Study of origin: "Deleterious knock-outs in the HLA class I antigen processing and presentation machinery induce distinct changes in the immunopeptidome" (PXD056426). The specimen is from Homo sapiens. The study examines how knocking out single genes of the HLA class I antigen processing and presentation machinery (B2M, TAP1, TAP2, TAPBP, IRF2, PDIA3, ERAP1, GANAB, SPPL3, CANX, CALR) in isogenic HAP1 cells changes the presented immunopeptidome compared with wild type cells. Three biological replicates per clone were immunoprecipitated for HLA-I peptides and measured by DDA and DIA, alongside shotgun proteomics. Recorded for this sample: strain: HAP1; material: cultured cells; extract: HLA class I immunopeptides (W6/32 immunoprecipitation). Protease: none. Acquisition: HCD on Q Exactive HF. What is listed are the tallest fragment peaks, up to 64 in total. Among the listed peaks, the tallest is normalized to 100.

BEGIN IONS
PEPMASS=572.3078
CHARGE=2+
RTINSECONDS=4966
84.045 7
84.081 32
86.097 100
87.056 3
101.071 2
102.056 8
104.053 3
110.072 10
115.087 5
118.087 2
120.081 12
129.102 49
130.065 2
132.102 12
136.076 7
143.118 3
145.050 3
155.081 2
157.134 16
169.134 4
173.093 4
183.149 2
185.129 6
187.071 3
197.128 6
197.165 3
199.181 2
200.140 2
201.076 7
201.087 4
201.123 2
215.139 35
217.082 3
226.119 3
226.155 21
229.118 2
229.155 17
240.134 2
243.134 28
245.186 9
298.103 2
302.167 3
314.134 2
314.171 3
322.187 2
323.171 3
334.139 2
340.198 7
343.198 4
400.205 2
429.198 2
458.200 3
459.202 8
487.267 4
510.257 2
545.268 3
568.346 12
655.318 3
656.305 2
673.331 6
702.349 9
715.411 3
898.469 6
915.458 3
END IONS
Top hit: LEADFPKNPL
Conf.: 99%
Also possible: none
Monoisotopic mass: 1142.5972 Da | Precursor error: +3.4 ppm | Explained intensity: 60% | Backbone bonds with an ion: 7 of 9 | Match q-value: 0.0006 | Observed mass: 1142.601 Da
Interpreted peaks:
* 132.102 = y1
* 229.155 = y2
* 343.198 = y3
* 568.346 = y5
* 715.411 = y6
* 243.134 = b2
* 314.171 = b3
* 429.198 = b4
* 915.458 = b8
* 215.139 = a2
* 173.093 = EA-CO internal
* 187.071 = AD internal
* 201.087 = EA internal
* 226.155 = PK internal
* 334.139 = ADF internal
* 340.198 = PKN internal
* 487.267 = FPKN internal
* 84.045 = imm. E-H2O
* 84.081 = imm. K-NH3
* 86.097 = imm. L/I
* 87.056 = imm. N
* 102.056 = imm. E
* 120.081 = imm. F